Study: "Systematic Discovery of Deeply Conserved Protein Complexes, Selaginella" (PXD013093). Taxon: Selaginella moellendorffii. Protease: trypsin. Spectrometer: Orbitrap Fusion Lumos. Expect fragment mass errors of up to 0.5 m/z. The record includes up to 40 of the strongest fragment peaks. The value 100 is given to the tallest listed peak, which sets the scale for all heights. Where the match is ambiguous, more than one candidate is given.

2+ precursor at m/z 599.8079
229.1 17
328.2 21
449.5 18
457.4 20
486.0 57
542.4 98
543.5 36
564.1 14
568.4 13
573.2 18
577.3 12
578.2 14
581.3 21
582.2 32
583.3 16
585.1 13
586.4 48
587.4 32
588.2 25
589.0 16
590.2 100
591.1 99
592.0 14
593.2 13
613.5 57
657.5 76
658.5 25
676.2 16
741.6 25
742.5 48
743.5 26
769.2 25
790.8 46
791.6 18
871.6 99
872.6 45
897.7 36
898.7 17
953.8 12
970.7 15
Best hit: DLVEEAPQAAR [near certain]
PTMs: none; Calculated monoisotopic mass: 1197.5990 Da; Precursor mass error: +1.9 ppm; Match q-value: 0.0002; Order not shown by the fragments: D1-L2, P7-R11
What each peak is:
229.1 17 b2
328.2 21 b3
449.5 18 unknown
457.4 20 b4
486.0 57 y9++
542.4 98 y5
543.5 36 y5 isotope
564.1 14 unknown
568.4 13 b5-H2O
573.2 18 unknown
577.3 12 unknown
578.2 14 unknown
581.3 21 unknown
582.2 32 unknown
583.3 16 unknown
585.1 13 unknown
586.4 48 b5
587.4 32 unknown
588.2 25 unknown
589.0 16 unknown
590.2 100 unknown
591.1 99 unknown
592.0 14 unknown
593.2 13 unknown
613.5 57 y6
657.5 76 b6
658.5 25 b6 isotope
676.2 16 unknown
741.6 25 unknown
742.5 48 y7
743.5 26 y7 isotope
769.2 25 unknown
790.8 46 unknown
791.6 18 unknown
871.6 99 y8
872.6 45 y8 isotope
897.7 36 unknown
898.7 17 unknown
953.8 12 unknown
970.7 15 y9